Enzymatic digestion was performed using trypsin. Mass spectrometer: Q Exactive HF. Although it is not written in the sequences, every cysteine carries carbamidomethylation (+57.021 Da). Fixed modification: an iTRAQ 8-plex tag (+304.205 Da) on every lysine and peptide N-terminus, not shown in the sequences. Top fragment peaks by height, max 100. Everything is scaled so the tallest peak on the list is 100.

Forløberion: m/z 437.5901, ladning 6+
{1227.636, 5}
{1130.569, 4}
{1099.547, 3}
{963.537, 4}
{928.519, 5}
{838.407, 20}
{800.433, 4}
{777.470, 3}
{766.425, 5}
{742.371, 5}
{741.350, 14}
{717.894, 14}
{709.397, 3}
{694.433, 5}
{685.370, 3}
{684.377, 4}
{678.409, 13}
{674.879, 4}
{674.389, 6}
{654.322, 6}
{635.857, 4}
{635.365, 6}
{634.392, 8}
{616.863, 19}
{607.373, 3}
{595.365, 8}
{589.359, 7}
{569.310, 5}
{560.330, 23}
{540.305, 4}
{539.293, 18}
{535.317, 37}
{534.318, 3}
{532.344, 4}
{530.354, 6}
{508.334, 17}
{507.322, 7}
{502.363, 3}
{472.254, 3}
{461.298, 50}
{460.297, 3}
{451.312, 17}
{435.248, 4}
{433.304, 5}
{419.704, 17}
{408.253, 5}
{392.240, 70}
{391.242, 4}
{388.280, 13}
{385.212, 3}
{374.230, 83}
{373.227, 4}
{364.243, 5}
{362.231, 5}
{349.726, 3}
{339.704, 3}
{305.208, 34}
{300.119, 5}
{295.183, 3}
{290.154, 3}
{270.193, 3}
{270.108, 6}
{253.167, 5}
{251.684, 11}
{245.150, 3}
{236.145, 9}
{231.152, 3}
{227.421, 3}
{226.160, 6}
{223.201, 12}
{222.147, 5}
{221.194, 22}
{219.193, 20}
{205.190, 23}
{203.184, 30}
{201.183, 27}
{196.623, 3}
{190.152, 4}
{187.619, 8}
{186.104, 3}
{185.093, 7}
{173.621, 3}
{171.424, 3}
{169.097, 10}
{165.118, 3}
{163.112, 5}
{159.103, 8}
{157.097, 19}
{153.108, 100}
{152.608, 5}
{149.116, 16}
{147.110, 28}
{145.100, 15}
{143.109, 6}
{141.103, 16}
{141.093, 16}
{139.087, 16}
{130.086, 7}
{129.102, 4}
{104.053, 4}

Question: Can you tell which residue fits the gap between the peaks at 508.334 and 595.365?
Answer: Between the peaks lies a gap of 87.031, matching serine (S), for which the residue mass is 87.032.

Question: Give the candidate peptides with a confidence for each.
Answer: SPAPKPSDLRPGDVSGK
Estimated confidence: 0.99

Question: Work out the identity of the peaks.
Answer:
b1: 392.240
a2: 461.298
whole tag: 305.208
b3: 560.330
y9++: 616.863
y2: 508.334
y1: 451.312
y11++: 717.894
y3: 595.365
y1++: 226.160
int(PGD): 270.108
a1: 364.243
y4: 694.433
y12++: 766.425
y1-H2O: 433.304
int(PSD): 300.119
y7: 963.537

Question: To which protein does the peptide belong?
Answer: Caldesmon 1 (A0A8C2NU39), residues 754 to 770 (not unique: other genes encoding it, 7).

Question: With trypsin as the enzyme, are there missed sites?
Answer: No site was missed.